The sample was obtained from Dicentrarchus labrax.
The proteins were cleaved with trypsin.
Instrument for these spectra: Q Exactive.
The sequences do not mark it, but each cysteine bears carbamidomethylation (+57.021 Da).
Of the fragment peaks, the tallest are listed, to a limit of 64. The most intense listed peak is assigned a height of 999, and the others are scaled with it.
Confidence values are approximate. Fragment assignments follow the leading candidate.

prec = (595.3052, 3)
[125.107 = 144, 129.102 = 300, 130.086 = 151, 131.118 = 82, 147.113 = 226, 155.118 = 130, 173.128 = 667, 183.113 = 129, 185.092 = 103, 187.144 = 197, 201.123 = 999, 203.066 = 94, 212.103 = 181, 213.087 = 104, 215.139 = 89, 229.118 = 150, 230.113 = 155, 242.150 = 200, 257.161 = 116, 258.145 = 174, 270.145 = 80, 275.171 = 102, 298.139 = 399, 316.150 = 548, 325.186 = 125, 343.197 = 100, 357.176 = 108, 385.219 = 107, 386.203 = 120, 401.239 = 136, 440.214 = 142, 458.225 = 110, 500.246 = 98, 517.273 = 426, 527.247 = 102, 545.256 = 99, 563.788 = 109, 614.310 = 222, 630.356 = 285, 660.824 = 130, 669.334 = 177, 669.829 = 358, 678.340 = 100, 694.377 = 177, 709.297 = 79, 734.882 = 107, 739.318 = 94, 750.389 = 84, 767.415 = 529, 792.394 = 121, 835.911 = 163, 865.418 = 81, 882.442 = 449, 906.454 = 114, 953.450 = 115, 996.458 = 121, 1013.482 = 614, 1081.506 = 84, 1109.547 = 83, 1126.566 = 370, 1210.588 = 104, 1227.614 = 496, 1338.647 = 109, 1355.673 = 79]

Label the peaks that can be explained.
201.123 -> b2; 173.128 -> a2; 1013.482 -> y8; 316.150 -> b3; 767.415 -> y6; 1227.614 -> y10; 882.442 -> y7; 517.273 -> y4; 298.139 -> b3-H2O; 1126.566 -> y9; 669.829 -> y11-NH3 2+; 129.102 -> y1-H2O; 630.356 -> y5; 147.113 -> y1; 614.310 -> y10 2+; 242.150 -> int(IQ); 187.144 -> int(TL-CO); 212.103 -> int(QT-H2O); 669.334 -> y11-H2O 2+; 258.145 -> y2-NH3; 835.911 -> y14 2+; 230.113 -> int(QT); 130.086 -> y1-NH3; 229.118 -> int(DI); 183.113 -> b2-H2O; 325.186 -> int(IQT-H2O); 996.458 -> y8-NH3; 792.394 -> y13 2+; 386.203 -> y3-NH3; 257.161 -> y2-H2O; 458.225 -> int(DIQT); 563.788 -> y9 2+; 1338.647 -> y11-NH3; 357.176 -> int(DIQ); 734.882 -> y12 2+; 385.219 -> y3-H2O; 1210.588 -> y10-NH3; 275.171 -> y2; 343.197 -> int(IQT); 678.340 -> y11 2+; 500.246 -> y4-NH3; 203.066 -> int(SD); 215.139 -> int(TL); 750.389 -> y6-NH3; 1109.547 -> y9-NH3; 865.418 -> y7-NH3; 1355.673 -> y11

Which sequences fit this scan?
  LSDIQTLMDHLNQQK (prob. 0.99)